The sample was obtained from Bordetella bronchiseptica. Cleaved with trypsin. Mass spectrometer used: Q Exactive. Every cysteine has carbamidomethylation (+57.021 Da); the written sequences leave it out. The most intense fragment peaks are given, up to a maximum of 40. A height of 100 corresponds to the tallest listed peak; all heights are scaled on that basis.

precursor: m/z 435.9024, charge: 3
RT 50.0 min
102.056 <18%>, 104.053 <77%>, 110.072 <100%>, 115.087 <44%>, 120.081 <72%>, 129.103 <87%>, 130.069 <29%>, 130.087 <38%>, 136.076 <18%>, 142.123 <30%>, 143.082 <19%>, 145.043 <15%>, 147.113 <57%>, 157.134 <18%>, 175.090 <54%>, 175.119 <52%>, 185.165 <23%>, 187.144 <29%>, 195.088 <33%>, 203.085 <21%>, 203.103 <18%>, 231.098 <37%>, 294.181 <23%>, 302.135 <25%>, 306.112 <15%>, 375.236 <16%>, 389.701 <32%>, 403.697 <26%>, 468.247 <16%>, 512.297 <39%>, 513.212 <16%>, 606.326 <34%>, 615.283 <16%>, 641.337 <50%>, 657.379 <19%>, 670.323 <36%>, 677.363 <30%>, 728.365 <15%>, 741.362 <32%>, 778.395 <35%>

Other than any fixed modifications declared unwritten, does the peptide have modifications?
No, none to report.

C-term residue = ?
Arginine, i.e. R.

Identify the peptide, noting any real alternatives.
LTEALHEHSIR, 99%

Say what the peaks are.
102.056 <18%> [immonium E], 104.053 <77%> [?], 110.072 <100%> [immonium H], 115.087 <44%> [?], 120.081 <72%> [?], 129.103 <87%> [?], 130.069 <29%> [?], 130.087 <38%> [?], 136.076 <18%> [?], 142.123 <30%> [?], 143.082 <19%> [?], 145.043 <15%> [?], 147.113 <57%> [?], 157.134 <18%> [?], 175.090 <54%> [?], 175.119 <52%> [y1], 185.165 <23%> [?], 187.144 <29%> [a2], 195.088 <33%> [?], 203.085 <21%> [?], 203.103 <18%> [?], 231.098 <37%> [?], 294.181 <23%> [?], 302.135 <25%> [TEA internal], 306.112 <15%> [?], 375.236 <16%> [y3], 389.701 <32%> [y6 2+], 403.697 <26%> [?], 468.247 <16%> [?], 512.297 <39%> [y4], 513.212 <16%> [?], 606.326 <34%> [?], 615.283 <16%> [?], 641.337 <50%> [y5], 657.379 <19%> [?], 670.323 <36%> [?], 677.363 <30%> [?], 728.365 <15%> [?], 741.362 <32%> [?], 778.395 <35%> [y6]

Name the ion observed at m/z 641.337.
Peak m/z 641.337 -> y5: the last 5 residues (EHSIR), charge 1+.

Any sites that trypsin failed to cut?
It has none.

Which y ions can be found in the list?
y1, y3, y4, y5 and y6.